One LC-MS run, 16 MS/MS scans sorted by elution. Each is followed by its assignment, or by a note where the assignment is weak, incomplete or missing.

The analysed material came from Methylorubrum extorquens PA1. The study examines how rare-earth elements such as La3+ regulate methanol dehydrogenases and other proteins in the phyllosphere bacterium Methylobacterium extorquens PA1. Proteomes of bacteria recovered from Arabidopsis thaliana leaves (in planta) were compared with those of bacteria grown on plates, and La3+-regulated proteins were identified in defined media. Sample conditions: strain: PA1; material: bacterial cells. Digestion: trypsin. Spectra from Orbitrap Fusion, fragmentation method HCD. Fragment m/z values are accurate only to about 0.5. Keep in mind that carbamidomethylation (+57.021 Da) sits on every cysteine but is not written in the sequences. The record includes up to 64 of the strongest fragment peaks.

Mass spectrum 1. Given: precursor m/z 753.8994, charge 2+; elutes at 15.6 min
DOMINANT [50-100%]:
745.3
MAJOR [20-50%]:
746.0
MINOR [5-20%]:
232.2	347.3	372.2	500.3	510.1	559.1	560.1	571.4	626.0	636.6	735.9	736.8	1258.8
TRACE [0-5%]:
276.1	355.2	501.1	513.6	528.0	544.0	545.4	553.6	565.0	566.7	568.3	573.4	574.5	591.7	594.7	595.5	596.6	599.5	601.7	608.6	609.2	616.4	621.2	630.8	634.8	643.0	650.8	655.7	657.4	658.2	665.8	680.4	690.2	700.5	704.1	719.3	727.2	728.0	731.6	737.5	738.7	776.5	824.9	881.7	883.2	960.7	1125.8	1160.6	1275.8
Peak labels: y2 +GR (232.2), y5 +KVN[Deamidated] (574.5), y8 +GHI (881.7), y9^2 +H (510.1), b10 (1160.6), b11 +N[Deamidated] (1275.8), b11-NH3 (1258.8), precursor-H2O^2 (745.3)
Candidate: QFVNHGHIKVN[Deamidated]GR, probability 0.99
Share of listed intensity explained: 40%; Cleavages seen: 5 of 12; Protein: Small ribosomal subunit protein uS4 (rpsD, A9W966); Protein positions: 114-126; Precursor neutral mass: 1505.784 Da

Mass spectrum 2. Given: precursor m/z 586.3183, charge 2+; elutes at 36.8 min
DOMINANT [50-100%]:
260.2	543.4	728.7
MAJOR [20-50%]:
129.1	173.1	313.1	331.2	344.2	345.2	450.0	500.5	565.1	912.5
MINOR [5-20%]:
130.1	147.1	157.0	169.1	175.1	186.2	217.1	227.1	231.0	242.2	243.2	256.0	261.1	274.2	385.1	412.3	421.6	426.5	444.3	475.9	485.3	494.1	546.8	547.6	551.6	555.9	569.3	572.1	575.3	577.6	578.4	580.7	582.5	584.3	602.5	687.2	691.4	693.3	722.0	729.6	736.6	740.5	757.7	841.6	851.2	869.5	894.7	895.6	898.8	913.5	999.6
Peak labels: y1 +K (147.1), y2 +L (260.2), y5 +PAD (543.4), y7 +GK (728.7), y8 +I (841.6), y8^2 (421.6), y9 +G (898.8), y9^2 (450.0), y10 +T (999.6), y10^2 (500.5), b1 +[Carbamyl]-E (173.1), b2 +T (274.2), b3 +G (331.2), b4 +I (444.3), b9 (912.5), y1-H2O (129.1), y2-H2O (242.2), b2-H2O (256.0), b3-H2O (313.1), b9-NH3 (895.6), precursor-H2O^2 (577.6), y7 13C (729.6), b9 13C (913.5)
Candidate: [Carbamyl]-ETGIGKPADLK, probability 0.90
Share of listed intensity explained: 54%; Cleavages seen: 7 of 10; Protein: Putative aliphatic sulfonates-binding protein (KEC54_01430, A0AAX3WFX3); Protein positions: 122-132; Precursor neutral mass: 1170.622 Da

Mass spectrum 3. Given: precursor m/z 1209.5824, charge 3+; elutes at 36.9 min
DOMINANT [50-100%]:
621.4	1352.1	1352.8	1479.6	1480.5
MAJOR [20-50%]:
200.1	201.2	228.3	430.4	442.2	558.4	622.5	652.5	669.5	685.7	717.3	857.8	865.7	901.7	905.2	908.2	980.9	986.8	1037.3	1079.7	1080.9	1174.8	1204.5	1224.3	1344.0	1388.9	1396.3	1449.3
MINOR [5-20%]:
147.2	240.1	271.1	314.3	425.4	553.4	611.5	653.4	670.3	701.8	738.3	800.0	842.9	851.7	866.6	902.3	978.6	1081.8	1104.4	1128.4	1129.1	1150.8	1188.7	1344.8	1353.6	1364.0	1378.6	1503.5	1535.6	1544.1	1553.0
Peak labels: y1 +K (147.2), y10 (978.6), y21^2 (980.9), y22^2 +N (1037.3), y26^2 (1224.3), y29^2 +PGT (1352.1), y32^2 +PAS (1479.6), y33^2 +Q (1544.1), b2 +NL (228.3), b7 (669.5), b27^2 (1204.5), b33^2 (1503.5), y2-NH3 (201.2), b7-NH3 (652.5), b16-H2O (1388.9), b7-NH3 13C (653.4), b7 13C (670.3)
Candidate: NLAGGQQPASPGTVGAM[Oxidation]NNVGAGQGVGNKPGSDQ[Deamidated]TSSAK, probability 0.20 or NLAGGQQPASPGTVGAM[Oxidation]NNVGAGQGVGN[Deamidated]KPGSDQTSSAK, probability 0.15 or NLAGGQQPASPGTVGAM[Oxidation]NNVGAGQGVGNKPGSDQTSSAK at M+1, probability 0.05 or none of these, probability 0.60
Precursor neutral mass: 3625.725 Da

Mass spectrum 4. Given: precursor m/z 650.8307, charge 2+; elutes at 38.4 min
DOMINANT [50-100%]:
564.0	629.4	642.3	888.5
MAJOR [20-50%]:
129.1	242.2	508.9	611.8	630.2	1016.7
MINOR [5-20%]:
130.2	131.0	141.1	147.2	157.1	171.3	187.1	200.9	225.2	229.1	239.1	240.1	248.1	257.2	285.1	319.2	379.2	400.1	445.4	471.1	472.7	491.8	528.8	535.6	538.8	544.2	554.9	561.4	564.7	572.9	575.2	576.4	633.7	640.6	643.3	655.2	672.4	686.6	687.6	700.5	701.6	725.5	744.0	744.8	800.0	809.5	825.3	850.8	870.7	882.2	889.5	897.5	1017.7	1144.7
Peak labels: y1 +K (147.2), y2 +T (248.1), y3 +A (319.2), y6 +NYE (725.5), y7 +Y (888.5), y8 +K (1016.7), y8^2 (508.9), y9 +Q (1144.7), y9^2 (572.9), b1 +[Carbamyl]-I (157.1), b2 +Q (285.1), b4 +KY (576.4), y9-H2O^2 (564.0), b5-H2O (672.4), a1 (129.1), a2 (257.2), precursor-H2O^2 (642.3), y7 13C (889.5), y8 13C (1017.7)
Candidate: [Carbamyl]-IQKYNYEATK, probability 0.90
Share of listed intensity explained: 47%; Cleavages seen: 7 of 9; Protein: 5,6,7,8-tetrahydromethanopterin hydro-lyase (Mchl_2169, B7KXE2); Protein positions: 130-139; Precursor neutral mass: 1299.647 Da

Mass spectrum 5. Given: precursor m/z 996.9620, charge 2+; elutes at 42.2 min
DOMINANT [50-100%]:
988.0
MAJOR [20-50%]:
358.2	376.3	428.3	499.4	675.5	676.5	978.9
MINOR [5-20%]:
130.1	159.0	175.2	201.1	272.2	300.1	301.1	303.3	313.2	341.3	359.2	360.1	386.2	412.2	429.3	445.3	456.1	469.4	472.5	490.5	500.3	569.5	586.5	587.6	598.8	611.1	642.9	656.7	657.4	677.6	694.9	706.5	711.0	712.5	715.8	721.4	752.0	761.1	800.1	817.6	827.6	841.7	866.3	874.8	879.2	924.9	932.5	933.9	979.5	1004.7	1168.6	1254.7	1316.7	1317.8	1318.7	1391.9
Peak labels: y1 +R (175.2), y4 +SVE (490.5), y7 +HTI (841.7), y8 +Y (1004.7), y10 +SY (1254.7), y11 +H (1391.9), y14^2 +DIQ (874.8), y3-NH3 (386.2), y5-NH3 (586.5), b6-NH3 (721.4), a4 (445.3)
Candidate: EDDIQHSYYHTISVER at M+1, probability 0.95
Share of listed intensity explained: 12%; Cleavages seen: 7 of 15; Precursor neutral mass: 1991.909 Da (M+1 peak)

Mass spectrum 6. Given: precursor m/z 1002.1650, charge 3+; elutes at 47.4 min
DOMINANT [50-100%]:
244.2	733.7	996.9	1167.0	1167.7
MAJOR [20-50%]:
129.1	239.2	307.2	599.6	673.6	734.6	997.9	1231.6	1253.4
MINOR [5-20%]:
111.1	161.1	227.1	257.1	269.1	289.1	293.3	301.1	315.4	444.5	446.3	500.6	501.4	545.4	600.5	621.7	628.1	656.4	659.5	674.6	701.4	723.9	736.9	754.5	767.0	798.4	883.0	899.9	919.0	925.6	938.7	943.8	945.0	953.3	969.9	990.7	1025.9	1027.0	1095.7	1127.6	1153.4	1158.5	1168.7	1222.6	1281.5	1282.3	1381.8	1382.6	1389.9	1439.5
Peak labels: y2 +PK (244.2), y3 +A (315.4), y4 +W (501.4), y6 +AE (701.4), y11^2 (599.6), y14^2 +GPN (733.7), y20^2 (1025.9), y23^2 +PGQ (1167.0), y25^2 +TQ (1281.5), b4 (444.5), b5 +T (545.4), b6 +Q (673.6), b9-NH3 (938.7), a3 (301.1), b6-NH3 or y12^2 (656.4)
Candidate: KVTDTQPGQLTGPTN[Deamidated]GPNGPRADAEWAPK, probability 0.45 or KVTDTQPGQLTGPTNGPN[Deamidated]GPRADAEWAPK, probability 0.45
Precursor neutral mass: 3003.473 Da

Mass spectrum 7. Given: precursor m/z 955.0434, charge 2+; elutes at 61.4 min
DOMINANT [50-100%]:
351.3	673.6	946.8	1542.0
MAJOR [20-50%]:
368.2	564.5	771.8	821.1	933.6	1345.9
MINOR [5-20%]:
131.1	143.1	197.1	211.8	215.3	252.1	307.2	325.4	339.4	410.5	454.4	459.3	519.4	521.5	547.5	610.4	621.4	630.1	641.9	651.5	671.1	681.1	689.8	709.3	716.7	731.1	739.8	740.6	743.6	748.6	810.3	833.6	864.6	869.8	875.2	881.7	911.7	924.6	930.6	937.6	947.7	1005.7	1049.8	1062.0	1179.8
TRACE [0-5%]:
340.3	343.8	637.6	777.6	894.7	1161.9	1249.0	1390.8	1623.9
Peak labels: y8 (833.6), y12 (1161.9), y14 +PS (1345.9), y14^2 (673.6), y16 +PV (1542.0), y16^2 (771.8), y17^2 +V (821.1), y18^2 +P (869.8), b3 +[Carbamyl]-KPV (368.2), b5 +PV (564.5), b7 +PS (748.6), y17-NH3 (1623.9), b2-NH3 (252.1), b3-NH3 (351.3), b5-NH3 (547.5), a8 (777.6), y10 or b10 (1005.7)
Candidate: [Carbamyl]-KPVPVPSGVTATVTGQTVK, probability 0.75 or none of these, probability 0.25
Precursor neutral mass: 1908.072 Da

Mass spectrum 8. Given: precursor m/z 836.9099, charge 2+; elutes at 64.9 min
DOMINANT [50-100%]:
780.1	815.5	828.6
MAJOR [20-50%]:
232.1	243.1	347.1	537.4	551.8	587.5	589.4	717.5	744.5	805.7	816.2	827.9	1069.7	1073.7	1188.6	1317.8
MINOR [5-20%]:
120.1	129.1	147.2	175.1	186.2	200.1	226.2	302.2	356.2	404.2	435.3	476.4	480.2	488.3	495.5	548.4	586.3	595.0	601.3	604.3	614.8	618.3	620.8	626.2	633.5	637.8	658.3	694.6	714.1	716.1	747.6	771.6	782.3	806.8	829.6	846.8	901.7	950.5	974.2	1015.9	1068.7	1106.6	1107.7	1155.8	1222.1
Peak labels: y1 +R (175.1), y2 +G (232.1), y3 +D (347.1), y4 +E (476.4), y5 +L (589.4), y6 +K (717.5), y8 +AL (901.7), y10 +GD (1073.7), y10^2 (537.4), y11 +D (1188.6), y11^2 (595.0), y12 +E (1317.8), y13^2 +L (716.1), y15^2 +AG (780.1), b2 +[Carbamyl]-AA (186.2), b3 +G (243.1), b4 +L (356.2), precursor-H2O^2 (827.9)
Candidate: [Carbamyl]-AAGLEDGDALKLEDGR, probability 0.90
Share of listed intensity explained: 35%; Cleavages seen: 13 of 15; Protein: Urease accessory protein UreE (ureE, A0A1S1P7K5); Protein positions: 51-66; Precursor neutral mass: 1671.805 Da

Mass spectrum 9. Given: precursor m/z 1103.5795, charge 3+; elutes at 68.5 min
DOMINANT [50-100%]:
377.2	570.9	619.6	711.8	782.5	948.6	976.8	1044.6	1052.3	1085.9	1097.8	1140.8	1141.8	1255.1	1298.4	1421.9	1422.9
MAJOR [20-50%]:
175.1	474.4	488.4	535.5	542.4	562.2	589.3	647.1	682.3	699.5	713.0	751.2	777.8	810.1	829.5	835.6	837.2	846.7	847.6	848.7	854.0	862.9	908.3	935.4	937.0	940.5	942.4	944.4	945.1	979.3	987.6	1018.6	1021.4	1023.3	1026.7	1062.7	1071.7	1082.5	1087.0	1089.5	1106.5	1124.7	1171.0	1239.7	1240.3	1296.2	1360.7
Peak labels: y1 +R (175.1), y4 +LAN[Deamidated] (474.4), y9 (987.6), y10 +G (1044.6), y14 (1422.9), y16^2 +SY (837.2), y22^2 (1171.0), y25^2 +KDH (1360.7), b6 (589.3), b16^2 (862.9), b17^2 +Y (944.4), b7-H2O (699.5), b17-H2O^2 (935.4), precursor-H2O^3 (1097.8)
Candidate: AVAAYLKDHPAVDWVSYPALPGQKGEALAN[Deamidated]R, probability 0.70 or none of these, probability 0.30
Precursor neutral mass: 3307.717 Da

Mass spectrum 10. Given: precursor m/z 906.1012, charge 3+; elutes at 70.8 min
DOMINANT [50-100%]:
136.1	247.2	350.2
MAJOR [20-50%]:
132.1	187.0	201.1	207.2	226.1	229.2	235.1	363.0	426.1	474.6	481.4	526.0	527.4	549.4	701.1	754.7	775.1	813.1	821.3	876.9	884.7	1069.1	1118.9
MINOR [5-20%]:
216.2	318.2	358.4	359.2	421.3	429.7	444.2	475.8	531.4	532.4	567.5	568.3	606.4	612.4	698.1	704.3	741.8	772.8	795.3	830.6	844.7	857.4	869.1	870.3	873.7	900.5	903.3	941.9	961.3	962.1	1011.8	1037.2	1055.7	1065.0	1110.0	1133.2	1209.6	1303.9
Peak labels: y1 +I (132.1), y2 +D (247.2), y3 +A (318.2), y4 +Y (481.4), y7 +TNV (795.3), y14^2 (701.1), b2 +YA (235.1), b3 +Q (363.0), b5 +SV (549.4), b6 +G (606.4), b9 +PAV (873.7), b23^2 (1069.1), b24^2 +V (1118.9), y2-H2O (229.2), a2 (207.2), precursor-H2O^3 (900.5), imm. Y (136.1)
Candidate: YAQSVGPAVN[Deamidated]GAVTHPGGAGETNVYADI, probability 0.90
Share of listed intensity explained: 38%; Cleavages seen: 12 of 27; Protein: Dihydroxy-acid dehydratase (ilvD, A0A1P8QVI2); Protein positions: 549-576; Precursor neutral mass: 2715.282 Da

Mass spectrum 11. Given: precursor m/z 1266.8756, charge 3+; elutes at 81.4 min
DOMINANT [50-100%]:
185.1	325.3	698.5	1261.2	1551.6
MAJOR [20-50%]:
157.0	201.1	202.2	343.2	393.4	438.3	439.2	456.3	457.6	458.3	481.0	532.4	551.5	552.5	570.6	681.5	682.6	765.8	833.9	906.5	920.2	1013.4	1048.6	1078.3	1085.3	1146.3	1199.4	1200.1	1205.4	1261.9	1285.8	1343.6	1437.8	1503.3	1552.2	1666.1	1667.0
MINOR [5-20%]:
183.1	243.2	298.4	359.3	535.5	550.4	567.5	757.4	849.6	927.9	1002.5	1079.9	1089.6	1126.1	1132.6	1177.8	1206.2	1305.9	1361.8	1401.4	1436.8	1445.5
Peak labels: y12 (1361.8), y15^2 +PAH (833.9), y17^2 +GD (920.2), y19^2 +AW (1048.6), y23^2 (1285.8), y26^2 +GFD (1445.5), y27^3 +D (1002.5), y28^2 +P (1551.6), b2 +AL (185.1), b3 +L (298.4), b5 +SA (456.3), b6 +N (570.6), b7 +Q (698.5), b5-H2O (438.3), b6-H2O (552.5), y12^2 or b7-NH3 (681.5), precursor-H2O^3 (1261.2)
Candidate: ALLSANQPDGFDCPGCAWGDPAHGSSFEFCEN[Deamidated]GVK, probability 0.60 or none of these, probability 0.40
Precursor neutral mass: 3797.605 Da

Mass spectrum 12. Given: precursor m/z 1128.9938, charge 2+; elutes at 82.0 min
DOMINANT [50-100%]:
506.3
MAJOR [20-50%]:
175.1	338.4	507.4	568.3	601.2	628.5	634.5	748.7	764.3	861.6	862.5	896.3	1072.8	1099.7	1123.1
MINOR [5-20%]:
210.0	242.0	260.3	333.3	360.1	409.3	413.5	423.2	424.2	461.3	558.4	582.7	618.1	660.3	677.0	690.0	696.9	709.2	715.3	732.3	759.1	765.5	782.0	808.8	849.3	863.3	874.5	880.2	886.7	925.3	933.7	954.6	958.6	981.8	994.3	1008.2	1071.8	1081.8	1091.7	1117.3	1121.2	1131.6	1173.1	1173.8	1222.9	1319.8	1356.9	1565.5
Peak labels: y1 +R (175.1), y2 +Y (338.4), y3 +A (409.3), y4 +P (506.3), y5 +Q (634.5), y6 +N (748.7), y7 +L (861.6), y10 +DFV (1222.9), y11 +P (1319.8), y13^2 +EN (782.0), y4 13C (507.4)
Candidate: [Carbamyl]-YNDDGSENPDFVLNQPAYR, probability 0.80 or none of these, probability 0.20
Precursor neutral mass: 2255.973 Da

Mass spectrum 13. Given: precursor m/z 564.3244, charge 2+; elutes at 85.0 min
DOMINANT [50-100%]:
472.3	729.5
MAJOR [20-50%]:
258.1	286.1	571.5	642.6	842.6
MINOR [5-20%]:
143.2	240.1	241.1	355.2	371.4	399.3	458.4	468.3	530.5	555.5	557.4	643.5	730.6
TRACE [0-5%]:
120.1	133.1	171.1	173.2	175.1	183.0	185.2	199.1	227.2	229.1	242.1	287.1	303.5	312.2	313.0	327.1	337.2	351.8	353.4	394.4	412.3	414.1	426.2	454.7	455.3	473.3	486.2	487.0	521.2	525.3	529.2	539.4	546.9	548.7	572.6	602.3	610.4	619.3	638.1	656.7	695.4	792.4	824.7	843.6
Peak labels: y4 (472.3), y5 +V (571.5), y6 +A (642.6), y7 +S (729.5), y8 +L (842.6), b2 +N[Deamidated]G (173.2), b3 +L (286.1), b4 +L (399.3), b6 +SA (557.4), y4-NH3 (455.3), b5-H2O (468.3), b6-H2O (539.4), a3 (258.1), a4 (371.4), y4 13C (473.3), y5 13C (572.6), y6 13C (643.5), y7 13C (730.6), y8 13C (843.6)
Candidate: N[Deamidated]GLLSAVPSLR, probability 0.99
Share of listed intensity explained: 71%; Cleavages seen: 6 of 10; Protein: RNA polymerase sigma factor (ecfG, A0A1S1P3C6); Protein positions: 74-84; Precursor neutral mass: 1126.634 Da

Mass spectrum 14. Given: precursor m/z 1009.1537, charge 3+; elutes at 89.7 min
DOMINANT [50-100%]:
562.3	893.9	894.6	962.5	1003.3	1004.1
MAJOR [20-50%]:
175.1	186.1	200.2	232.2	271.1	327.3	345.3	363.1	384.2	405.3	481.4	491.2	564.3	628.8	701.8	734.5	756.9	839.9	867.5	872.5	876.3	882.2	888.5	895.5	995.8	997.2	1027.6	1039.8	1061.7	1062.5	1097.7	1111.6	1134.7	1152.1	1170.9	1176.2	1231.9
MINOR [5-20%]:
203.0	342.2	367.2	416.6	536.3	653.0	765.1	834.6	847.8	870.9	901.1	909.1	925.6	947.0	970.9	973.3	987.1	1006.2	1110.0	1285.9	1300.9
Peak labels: y1 +R (175.1), y2 +G (232.2), y3 +M (363.1), y4 +Q (491.2), y5 +A (562.3), y9 (962.5), y10 +V (1061.7), y20^2 (1097.7), y21^2 +F (1170.9), b2 +QA (200.2), b3 +A (271.1), b4 +L (384.2), b22^2 (1176.2), y3-H2O (345.3), b14-H2O^2 (765.1), b4-NH3 or y7^2 (367.2), precursor-H2O^3 (1003.3)
Candidate: QAALAETFDERQN[Deamidated]AYAALVDDGIAQMGR, probability 0.55 or QAALAETFDERQNAYAALVDDGIAQMGR at M+1, probability 0.25 or QAALAETFDERQ[Deamidated]NAYAALVDDGIAQMGR, probability 0.15
Protein: Apolipoprotein A1/A4/E (TK0001_0848, A0A2N9AJV8); Protein positions: 2149-2176; Precursor neutral mass: 3024.439 Da

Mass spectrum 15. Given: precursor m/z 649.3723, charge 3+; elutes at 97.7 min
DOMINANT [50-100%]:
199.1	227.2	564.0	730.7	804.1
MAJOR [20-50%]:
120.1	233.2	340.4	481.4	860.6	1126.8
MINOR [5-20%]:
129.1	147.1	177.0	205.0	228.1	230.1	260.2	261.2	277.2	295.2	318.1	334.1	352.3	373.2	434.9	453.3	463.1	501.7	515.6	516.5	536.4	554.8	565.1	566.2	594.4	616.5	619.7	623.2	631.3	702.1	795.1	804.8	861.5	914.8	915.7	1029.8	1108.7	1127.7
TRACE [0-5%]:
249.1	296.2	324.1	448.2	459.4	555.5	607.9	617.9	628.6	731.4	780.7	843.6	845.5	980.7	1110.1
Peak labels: y1 +K (147.1), y2 +L (260.2), y5 +DQL (616.5), y8 +GLK (914.8), y9 +N[Deamidated] (1029.8), y9^2 (515.6), y10 +P (1126.8), y10^2 (564.0), y11^2 +E (628.6), y12^2 +F (702.1), y13^2 +G (730.7), y14^2 +F (804.1), y15^2 +L (860.6), b2 +IL (227.2), b3 +L (340.4), y1-H2O (129.1), y10-H2O (1108.7), y10-H2O^2 (554.8), y11-H2O^2 (619.7), y14-H2O^2 (795.1), a2 (199.1), b10-H2O^2 or y14^3 (536.4), imm. F (120.1), y8 13C (915.7), y10 13C (1127.7)
Candidate: ILLFGFEPN[Deamidated]GLKDQLLK, probability 0.90
Share of listed intensity explained: 70%; Cleavages seen: 11 of 16; Protein: Formylmethanofuran--tetrahydromethanopterin formyltransferase (ffsA, A0ABF7PFI7); Protein positions: 77-93; Precursor neutral mass: 1945.095 Da

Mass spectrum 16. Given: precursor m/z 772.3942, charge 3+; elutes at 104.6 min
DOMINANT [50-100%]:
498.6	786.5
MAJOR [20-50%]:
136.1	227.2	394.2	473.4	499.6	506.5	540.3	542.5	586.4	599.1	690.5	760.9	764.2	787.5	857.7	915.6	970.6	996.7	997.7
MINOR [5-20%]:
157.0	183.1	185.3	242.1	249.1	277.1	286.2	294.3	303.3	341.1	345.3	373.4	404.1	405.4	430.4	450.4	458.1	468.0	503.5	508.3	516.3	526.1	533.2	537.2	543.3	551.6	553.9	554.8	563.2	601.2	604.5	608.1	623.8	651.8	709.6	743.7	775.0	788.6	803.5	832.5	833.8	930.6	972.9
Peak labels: y3 +AGR (303.3), y5 +VA (473.4), y6 +I (586.4), y8 +EA (786.5), y9^2 +L (450.4), y10 +P (996.7), y11^2 +Q (563.2), b7^2 (373.4), y3-NH3 (286.2), imm. Y (136.1), y8 13C (787.5)
Candidate: DGN[Deamidated]GRDEAVYLQPLEAIVAAGR, probability 0.60 or none of these, probability 0.40
Precursor neutral mass: 2314.161 Da